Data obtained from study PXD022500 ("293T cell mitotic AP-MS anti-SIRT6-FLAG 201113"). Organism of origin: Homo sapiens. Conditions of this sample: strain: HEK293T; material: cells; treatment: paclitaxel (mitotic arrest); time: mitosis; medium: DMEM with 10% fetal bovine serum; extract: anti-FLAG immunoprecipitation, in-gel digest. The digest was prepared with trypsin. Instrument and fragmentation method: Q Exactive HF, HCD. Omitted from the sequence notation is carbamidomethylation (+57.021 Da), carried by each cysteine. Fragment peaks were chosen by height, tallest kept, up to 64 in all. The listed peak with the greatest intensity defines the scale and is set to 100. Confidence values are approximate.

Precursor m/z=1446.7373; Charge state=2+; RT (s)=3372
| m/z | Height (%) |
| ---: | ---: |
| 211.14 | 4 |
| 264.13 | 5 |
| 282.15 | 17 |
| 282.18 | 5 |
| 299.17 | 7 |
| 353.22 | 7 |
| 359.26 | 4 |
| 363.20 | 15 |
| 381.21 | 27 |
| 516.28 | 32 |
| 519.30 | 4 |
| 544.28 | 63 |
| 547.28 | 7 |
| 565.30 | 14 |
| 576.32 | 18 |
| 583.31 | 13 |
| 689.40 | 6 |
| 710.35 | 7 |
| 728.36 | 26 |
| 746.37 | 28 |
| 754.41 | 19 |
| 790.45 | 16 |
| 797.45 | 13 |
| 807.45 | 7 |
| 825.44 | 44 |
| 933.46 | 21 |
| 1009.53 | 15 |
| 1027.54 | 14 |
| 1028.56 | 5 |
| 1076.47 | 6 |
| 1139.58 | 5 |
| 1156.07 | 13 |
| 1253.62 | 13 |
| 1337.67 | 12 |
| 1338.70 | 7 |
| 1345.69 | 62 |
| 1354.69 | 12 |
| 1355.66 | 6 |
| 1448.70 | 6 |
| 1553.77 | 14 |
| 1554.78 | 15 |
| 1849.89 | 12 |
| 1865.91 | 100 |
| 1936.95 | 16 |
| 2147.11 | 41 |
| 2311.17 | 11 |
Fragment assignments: y3 +LVK (359.26), y4 +C (519.30), y5 +G (576.32), y6 +L (689.40), y7 +T (790.45), y10 +SM[Dioxidation]V (1139.58), y11 +N (1253.62), y12 +T (1354.69), y14 +AQ (1553.77), y18 (1865.91), y18^2+ (933.46), y19 +A (1936.95), y26^2+ (1345.69), b6 (583.31), b7 +Y (746.37), b10 +PLA (1027.54), b3-18 (282.15), b6-18 (565.30), b7-18 (728.36), b10-18 (1009.53), PL internal (211.14), PLA internal (282.18), PPSV internal (381.21), PPSVY internal (544.28), y14 isotope (1554.78)
Hits:
- TTPPSVYPLAPGSAAQTNSM[Dioxidation]VTLGCLVK: probable
Molecular formula: C125H206N32O42S2; Theoretical neutral mass: 2891.4409 Da; Precursor error: +6.6 ppm; Intensity explained: 66%; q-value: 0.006; Observed mass: 2891.460 Da; Order taken from the database: P3-V6, P8-L9, P11-A14, A15-Q16, S19-V21, L26-K28